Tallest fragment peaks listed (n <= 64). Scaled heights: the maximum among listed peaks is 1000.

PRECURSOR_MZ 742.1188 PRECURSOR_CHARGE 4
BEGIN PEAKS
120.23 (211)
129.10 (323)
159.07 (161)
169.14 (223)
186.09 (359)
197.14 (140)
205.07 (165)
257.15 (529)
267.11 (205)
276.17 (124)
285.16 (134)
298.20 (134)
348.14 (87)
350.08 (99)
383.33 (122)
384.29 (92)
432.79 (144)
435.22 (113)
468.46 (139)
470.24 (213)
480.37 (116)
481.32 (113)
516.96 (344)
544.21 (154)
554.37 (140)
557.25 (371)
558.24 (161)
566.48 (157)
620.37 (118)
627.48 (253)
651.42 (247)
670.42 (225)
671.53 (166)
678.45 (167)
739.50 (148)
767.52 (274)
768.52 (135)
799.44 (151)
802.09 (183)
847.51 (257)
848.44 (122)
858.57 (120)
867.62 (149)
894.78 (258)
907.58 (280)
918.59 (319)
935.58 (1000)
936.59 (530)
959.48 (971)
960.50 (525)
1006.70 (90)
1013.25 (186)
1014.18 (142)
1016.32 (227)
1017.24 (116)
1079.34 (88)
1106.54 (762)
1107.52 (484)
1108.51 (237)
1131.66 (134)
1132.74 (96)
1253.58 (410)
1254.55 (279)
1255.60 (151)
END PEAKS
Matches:
#1 AGGVGGLRVPAPVTMDSFFFGCELSGHTR - near certain
Mods: none
Bond coverage: 18 of 28
Protein: Nucleoplasmin-3 (Npm3, Q9CPP0)
Position in protein: 20-48
Protein's organism: Mus musculus
Order not shown by the fragments: A1-G2, G5-V9, D16-F18, G21-C22, G26-H27, T28-R29
Identified fragments:
m/z 276.17: y2 +TR
m/z 470.24: y4 +GH
m/z 557.25: y5 +S
m/z 670.42: y6 +L
m/z 799.44: y7 +E
m/z 959.48: y9 +GC
m/z 480.37: y9^2+
m/z 1106.54: y10 +F
m/z 1253.58: y11 +F
m/z 627.48: y11^2+
m/z 802.09: y14^2+ +DSF
m/z 867.62: y15^2+ +M
m/z 1016.32: y18^2+ +PVT
m/z 894.78: y25^3+
m/z 129.10: b2 +AG
m/z 186.09: b3 +G
m/z 285.16: b4 +V
m/z 767.52: b9
m/z 432.79: b10^2+ +P
m/z 935.58: b11 +A
m/z 468.46: b11^2+
m/z 516.96: b12^2+ +P
m/z 1131.66: b13 +V
m/z 566.48: b13^2+
m/z 858.57: y15-H2O^2+
m/z 267.11: b4-H2O
m/z 651.42: b8-NH3
m/z 847.51: b10-NH3
m/z 739.50: a9
m/z 907.58: a11
m/z 120.23: immonium F
m/z 558.24: y5 iso1
m/z 768.52: b9 iso1
m/z 848.44: b10-NH3 iso1
m/z 936.59: b11 iso1
m/z 960.50: y9 iso1
m/z 1107.52: y10 iso1
m/z 1132.74: b13 iso1
m/z 1254.55: y11 iso1

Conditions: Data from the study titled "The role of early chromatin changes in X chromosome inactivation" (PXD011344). The sample material stems from Mus musculus. Conditions of this sample: strain: TX1072 female embryonic stem cell line or derived clone; material: embryonic stem cell nuclear extract; extract: anti-FLAG immunoprecipitation, on-bead digest. The digesting enzyme was trypsin. MS2 spectra: HCD, acquired on Orbitrap Fusion. Fragment tolerance: 0.5 m/z.